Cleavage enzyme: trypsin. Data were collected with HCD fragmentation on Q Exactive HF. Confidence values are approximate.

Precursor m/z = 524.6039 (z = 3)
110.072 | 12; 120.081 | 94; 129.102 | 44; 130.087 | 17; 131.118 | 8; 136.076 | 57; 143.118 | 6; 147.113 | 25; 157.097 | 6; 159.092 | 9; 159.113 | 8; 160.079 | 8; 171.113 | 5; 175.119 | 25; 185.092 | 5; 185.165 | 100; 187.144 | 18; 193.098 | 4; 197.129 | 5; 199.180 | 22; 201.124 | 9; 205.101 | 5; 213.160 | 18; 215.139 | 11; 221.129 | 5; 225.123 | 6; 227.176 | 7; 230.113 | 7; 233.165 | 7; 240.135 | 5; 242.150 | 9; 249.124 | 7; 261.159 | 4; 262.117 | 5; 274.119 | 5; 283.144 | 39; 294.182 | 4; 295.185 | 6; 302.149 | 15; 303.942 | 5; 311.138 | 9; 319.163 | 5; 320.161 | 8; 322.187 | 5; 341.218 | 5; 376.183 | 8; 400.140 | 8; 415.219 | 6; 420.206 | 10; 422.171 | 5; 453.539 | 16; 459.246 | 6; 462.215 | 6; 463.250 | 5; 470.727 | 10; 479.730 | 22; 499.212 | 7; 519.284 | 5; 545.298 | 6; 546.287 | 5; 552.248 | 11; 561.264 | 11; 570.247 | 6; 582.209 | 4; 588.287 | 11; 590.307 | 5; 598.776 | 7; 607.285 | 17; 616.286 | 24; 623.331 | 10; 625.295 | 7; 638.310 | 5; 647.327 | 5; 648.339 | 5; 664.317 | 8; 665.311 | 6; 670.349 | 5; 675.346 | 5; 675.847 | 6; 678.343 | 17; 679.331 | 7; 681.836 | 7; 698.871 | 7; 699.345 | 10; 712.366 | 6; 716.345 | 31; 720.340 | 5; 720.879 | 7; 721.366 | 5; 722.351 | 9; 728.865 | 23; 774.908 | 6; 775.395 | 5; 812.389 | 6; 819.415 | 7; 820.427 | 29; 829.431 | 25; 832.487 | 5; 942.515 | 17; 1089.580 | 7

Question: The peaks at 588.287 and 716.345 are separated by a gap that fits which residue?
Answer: The match is glutamine (Q): gap 128.058, residue mass 128.059.

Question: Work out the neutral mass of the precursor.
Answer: 1570.790 Da. Working: subtract the proton mass 1.00728 from the m/z, then multiply by 3.

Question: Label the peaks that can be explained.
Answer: 175.119 = y1 +R | 322.187 = y2 +F | 459.246 = y3 +H | 588.287 = y4 +E | 716.345 = y5 +Q | 829.431 = y6 +I | 415.219 = y6++ | 942.515 = y7 +L | 1089.580 = y8 +F | 545.298 = y8++ | 311.138 = b2 +FY | 699.345 = b11++ | 463.250 = y7-NH3++ | 283.144 = a2 | 302.149 = internal-ATF-H2O | 320.161 = internal-ATF | 110.072 = imm. H | 120.081 = imm. F | 136.076 = imm. Y

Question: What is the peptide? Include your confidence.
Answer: FYATFLIQEHFR
Certainty: 0.99

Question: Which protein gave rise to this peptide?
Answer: Voltage-dependent L-type calcium channel subunit alpha-1S (Cacna1s, Q02789), residues 1523 to 1534.